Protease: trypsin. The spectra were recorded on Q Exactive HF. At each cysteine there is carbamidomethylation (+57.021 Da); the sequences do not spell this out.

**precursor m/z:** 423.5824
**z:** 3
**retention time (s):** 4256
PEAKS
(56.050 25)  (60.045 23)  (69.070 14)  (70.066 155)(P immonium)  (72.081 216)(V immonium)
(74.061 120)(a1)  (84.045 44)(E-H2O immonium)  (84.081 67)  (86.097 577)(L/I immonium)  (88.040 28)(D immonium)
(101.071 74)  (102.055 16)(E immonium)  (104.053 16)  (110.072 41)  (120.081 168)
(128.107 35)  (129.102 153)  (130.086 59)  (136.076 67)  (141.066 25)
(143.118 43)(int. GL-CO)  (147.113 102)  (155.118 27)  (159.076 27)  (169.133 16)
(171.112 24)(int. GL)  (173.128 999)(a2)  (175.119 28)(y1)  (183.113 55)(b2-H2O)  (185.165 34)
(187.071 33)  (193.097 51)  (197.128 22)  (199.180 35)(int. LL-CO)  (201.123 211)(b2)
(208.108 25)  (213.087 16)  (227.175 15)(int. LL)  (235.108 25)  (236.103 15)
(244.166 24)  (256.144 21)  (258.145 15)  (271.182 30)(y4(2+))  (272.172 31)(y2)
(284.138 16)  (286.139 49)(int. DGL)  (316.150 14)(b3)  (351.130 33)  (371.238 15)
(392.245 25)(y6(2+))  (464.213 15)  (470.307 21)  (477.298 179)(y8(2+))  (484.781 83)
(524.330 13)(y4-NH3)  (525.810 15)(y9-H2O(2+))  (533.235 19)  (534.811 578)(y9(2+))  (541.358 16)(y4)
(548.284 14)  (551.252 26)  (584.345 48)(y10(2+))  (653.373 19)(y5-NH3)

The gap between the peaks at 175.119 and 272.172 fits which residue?
Between the peaks lies a gap of 97.053, matching proline (P), for which the residue mass is 97.053.

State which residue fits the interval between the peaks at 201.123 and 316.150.
Observed difference: 115.027. Matching residue: aspartate (D). Residue mass: 115.027.

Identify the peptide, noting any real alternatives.
TVDGLLELRPR, probability 99%